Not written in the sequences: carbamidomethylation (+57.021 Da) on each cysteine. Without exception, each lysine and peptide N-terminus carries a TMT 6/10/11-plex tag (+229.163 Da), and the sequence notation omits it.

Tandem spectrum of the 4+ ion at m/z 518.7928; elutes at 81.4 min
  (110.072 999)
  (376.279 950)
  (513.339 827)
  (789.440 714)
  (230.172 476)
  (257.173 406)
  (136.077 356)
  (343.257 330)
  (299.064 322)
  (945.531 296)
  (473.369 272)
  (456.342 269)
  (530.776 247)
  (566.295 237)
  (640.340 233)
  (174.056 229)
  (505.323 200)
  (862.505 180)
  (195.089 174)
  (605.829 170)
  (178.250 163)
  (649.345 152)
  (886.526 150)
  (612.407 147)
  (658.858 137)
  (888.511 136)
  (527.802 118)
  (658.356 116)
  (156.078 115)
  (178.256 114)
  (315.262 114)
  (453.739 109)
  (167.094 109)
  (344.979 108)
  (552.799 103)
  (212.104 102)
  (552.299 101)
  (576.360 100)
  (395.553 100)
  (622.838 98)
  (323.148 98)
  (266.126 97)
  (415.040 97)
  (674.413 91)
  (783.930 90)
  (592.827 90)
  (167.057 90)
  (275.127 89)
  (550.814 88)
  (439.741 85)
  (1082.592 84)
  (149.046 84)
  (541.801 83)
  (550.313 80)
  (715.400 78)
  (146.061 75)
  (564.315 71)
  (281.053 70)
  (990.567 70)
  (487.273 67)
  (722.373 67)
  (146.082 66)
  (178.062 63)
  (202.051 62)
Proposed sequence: IIW[+31.9898]DVGHQSYVHK
Confidence: highly likely, 90%
PTMs: dioxidation on W3 | Chemical formula: C90[13C]8H148N22[15N]2O25 | Calculated mass: 2071.1257 Da | Precursor mass error: +7.9 ppm | Intensity explained: 67% | Bonds covered: 12 of 12 | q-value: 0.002 | Taxon: Desulfitobacterium hafniense | Precursor neutral mass: 2071.142 Da | Stretches of unproven order: none
Assigned peaks:
imm H: 110.07
y1: 376.28
y2: 513.34
b4: 789.44
cleaved tag: 230.17
y2^2: 257.17
imm Y: 136.08
b1: 343.26
b6: 945.53
b2: 456.34
b12^3: 566.30
b9-H2O^2: 640.34
y5: 862.51
internal GH: 195.09
b8^2: 605.83
b9^2: 649.35
y3: 612.41
b5: 888.51
a1: 315.26
internal GH-CO: 167.09
y8^3: 395.55
internal GHQ: 323.15
internal HQ: 266.13
b3: 674.41
y8^2: 592.83
b7: 1082.59
b7^2: 541.80
y7^2: 564.32
y6: 990.57
y6-NH3^2: 487.27

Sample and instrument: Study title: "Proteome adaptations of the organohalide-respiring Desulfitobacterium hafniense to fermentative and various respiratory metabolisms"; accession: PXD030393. Sample organism: Desulfitobacterium hafniense DCB-2. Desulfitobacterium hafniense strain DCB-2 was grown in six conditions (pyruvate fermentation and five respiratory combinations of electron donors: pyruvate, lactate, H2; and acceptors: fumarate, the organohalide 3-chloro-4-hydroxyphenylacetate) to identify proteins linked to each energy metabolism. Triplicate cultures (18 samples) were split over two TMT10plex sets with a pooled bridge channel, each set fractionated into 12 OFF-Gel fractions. Experimental condition: strain: DCB-2; material: cells; extract: OFF-Gel peptide fraction; fraction: 10. For digestion, trypsin was used. Note that the data were acquired on Orbitrap Fusion Lumos with HCD fragmentation.